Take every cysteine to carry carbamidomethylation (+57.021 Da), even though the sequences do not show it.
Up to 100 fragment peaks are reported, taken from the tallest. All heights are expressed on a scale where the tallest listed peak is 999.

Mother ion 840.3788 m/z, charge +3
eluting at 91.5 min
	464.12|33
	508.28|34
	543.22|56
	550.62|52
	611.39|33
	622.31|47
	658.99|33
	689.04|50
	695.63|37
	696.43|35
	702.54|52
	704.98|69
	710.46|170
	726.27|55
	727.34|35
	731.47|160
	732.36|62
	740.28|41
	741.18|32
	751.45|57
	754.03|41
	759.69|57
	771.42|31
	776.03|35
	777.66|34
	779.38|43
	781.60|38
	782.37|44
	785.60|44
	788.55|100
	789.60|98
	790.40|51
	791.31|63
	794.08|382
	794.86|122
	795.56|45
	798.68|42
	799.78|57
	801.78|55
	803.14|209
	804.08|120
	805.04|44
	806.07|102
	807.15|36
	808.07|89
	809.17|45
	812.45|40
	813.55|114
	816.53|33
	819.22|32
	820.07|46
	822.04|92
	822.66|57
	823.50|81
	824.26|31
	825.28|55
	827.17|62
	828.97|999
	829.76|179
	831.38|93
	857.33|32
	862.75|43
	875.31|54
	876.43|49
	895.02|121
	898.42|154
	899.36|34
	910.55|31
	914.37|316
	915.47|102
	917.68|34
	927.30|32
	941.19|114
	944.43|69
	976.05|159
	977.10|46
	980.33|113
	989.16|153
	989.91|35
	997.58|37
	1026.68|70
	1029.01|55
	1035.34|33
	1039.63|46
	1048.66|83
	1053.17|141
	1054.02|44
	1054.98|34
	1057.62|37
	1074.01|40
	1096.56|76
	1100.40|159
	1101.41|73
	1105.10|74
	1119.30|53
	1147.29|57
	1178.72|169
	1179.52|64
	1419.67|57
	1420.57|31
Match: AEDVQGMNVLTNFWGMDFTTDK
Reliability: high
Modified residues: none; Molecular formula: C110H163N27O37S2; Theoretical neutral mass: 2518.1145 Da; Precursor error: +0.0 ppm; Intensity explained: 40%; Backbone bonds with an ion: 10 of 21; Observed mass: 2518.115 Da; Residues whose order the peaks leave open: A1-V4, G6-M7, N8-V9, T11-F13, F18-K22
Peak labels: 543.22 b5+ | 611.39 y5+ | 710.46 b13++ | 726.27 y6+ | 731.47 b7+ | 732.36 b7+ 13C | 788.55 y13++ | 794.08 b14-H2O++ | 828.97 y14-H2O++ | 857.33 y7+ | 895.02 y15++ | 914.37 y8+ | 915.47 y8+ 13C | 944.43 b9+ | 989.16 y17++ | 1053.17 y18++ | 1057.62 b10+ | 1100.40 y9+ | 1101.41 y9+ 13C | 1419.67 b13+ | 1420.57 b13+ 13C

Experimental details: enzyme=trypsin. Note that fragmentation was by CID. Fragment tolerance: 0.5 m/z.